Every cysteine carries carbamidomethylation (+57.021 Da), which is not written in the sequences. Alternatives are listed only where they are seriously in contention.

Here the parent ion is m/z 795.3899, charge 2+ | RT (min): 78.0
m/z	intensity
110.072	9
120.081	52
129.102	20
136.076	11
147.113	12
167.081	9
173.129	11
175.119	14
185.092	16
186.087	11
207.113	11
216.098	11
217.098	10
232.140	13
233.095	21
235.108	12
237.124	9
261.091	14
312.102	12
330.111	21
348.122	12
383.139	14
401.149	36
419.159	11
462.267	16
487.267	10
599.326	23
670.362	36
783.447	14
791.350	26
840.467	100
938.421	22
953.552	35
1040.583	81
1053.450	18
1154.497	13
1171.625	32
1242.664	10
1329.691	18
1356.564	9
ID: EMSAMSLGLAHSLSR
Estimated confidence: almost certain, 99%
Mods: none
Theoretical neutral mass: 1588.7701 Da
Error: -3.1 ppm
Matched intensity: 60%
Backbone bonds with an ion: 11 of 14
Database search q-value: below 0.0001
Protein: Nucleolar protein 58 (nop58, A0A8C4H7H3)
Position in protein: 135-149
Species: Dicentrarchus labrax
Order taken from the database: E1-M2, S12-S14
Peak annotations:
| m/z | ion |
|---|---|
| 175.119 | y1 +R |
| 462.267 | y4 +SLS |
| 599.326 | y5 +H |
| 670.362 | y6 +A |
| 783.447 | y7 +L |
| 840.467 | y8 +G |
| 953.552 | y9 +L |
| 1040.583 | y10 +S |
| 1171.625 | y11 +M |
| 1242.664 | y12 +A |
| 1329.691 | y13 +S |
| 261.091 | b2 +EM |
| 348.122 | b3 +S |
| 419.159 | b4 +A |
| 330.111 | b3-H2O |
| 401.149 | b4-H2O |
| 233.095 | a2 |
| 110.072 | imm H |

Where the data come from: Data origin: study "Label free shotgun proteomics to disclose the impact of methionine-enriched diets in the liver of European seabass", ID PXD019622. The sample under study is from Dicentrarchus labrax. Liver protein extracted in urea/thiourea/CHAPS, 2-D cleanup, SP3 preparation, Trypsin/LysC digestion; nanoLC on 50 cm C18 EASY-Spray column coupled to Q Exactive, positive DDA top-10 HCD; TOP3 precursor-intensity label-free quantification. The sample: material: liver; time: 85 days of feeding. Digestion: trypsin. Which instrument? Q Exactive.